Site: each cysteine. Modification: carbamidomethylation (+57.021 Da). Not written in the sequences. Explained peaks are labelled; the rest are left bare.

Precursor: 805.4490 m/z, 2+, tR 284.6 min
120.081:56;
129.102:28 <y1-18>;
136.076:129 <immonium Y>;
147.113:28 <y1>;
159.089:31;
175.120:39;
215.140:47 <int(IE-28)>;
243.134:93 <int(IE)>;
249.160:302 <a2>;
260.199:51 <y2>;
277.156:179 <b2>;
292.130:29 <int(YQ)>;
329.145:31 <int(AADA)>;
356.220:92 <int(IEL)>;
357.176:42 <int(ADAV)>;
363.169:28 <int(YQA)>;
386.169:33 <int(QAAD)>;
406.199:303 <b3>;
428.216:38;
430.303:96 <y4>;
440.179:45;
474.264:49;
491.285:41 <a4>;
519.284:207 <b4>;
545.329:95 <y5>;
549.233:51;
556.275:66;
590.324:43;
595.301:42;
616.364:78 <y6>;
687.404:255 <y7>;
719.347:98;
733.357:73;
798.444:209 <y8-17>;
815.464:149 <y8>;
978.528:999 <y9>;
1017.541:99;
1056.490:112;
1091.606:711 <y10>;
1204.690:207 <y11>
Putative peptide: YIELLYQAADAVLK
Chance of being right: 99%
Modifications: none
Chemical formula: C76H120N16O22
Mass error: +4.4 ppm
Matched intensity: 84%
Backbone bonds with an ion: 11 of 13
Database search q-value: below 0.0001
Protein: DNA helicase (BN1205_060010, V4ZAT4)
Neutral mass: 1608.883 Da
Order not shown by the fragments: Y1-I2, A11-V12

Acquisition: The study's record names Homo sapiens and Toxoplasma gondii RH. Experimental condition: strain: RH AP2XII-1 mAID / AP2XI-2 mAID; material: infected human foreskin fibroblast cells; genotype: AP2XII-1 and AP2XI-2 conditional double knockdown (auxin-inducible degron); treatment: indole-3-acetic acid (AP2 depletion); time: 48 h; medium: DMEM with 10% fetal bovine serum. Enzyme used for proteolysis: trypsin. The instrument in this experiment was Q Exactive HF.